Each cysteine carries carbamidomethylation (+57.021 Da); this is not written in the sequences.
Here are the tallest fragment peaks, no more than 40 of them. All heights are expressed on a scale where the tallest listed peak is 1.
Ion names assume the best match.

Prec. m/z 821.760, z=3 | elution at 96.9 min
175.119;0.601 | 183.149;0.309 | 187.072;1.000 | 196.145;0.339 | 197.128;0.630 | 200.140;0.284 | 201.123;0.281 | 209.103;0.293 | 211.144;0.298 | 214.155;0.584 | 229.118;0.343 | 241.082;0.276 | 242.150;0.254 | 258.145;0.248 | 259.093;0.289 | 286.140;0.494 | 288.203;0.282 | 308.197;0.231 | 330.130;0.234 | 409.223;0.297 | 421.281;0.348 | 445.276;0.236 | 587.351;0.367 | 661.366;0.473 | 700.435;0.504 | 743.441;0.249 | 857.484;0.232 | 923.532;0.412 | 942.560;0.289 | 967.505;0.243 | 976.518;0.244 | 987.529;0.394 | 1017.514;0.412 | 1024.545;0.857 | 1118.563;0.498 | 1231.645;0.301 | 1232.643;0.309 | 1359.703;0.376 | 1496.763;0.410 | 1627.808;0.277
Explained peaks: y(1) +R = 175.12, y(2) +I = 288.20, y(5) +LEG = 587.35, y(7) +GV = 743.44, y(8) +N = 857.48, y(9) +C = 1017.51, y(10) +T = 1118.56, y(11) +L = 1231.65, y(12) +Q = 1359.70, y(13) +H = 1496.76, y(14) +M = 1627.81, b(12) = 1232.64, int(AGL) = 242.15
Plausible peptides:
  PGVVEAGLIMHQLTCNGVLEGIR | probable, 90%
Chemical formula: C106H179N31O32S2; Theoretical neutral mass: 2462.2774 Da; Observed mass: 2462.258 Da

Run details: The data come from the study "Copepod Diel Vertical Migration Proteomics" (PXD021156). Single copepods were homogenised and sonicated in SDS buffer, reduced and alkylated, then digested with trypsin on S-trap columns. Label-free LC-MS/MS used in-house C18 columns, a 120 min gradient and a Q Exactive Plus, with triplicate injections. Experimental condition: organism: Pleuromamma xiphias; material: whole body (single copepod); setting: open ocean, subtropical Atlantic, plankton tow. Protein cleavage by trypsin. Fragmentation used: HCD.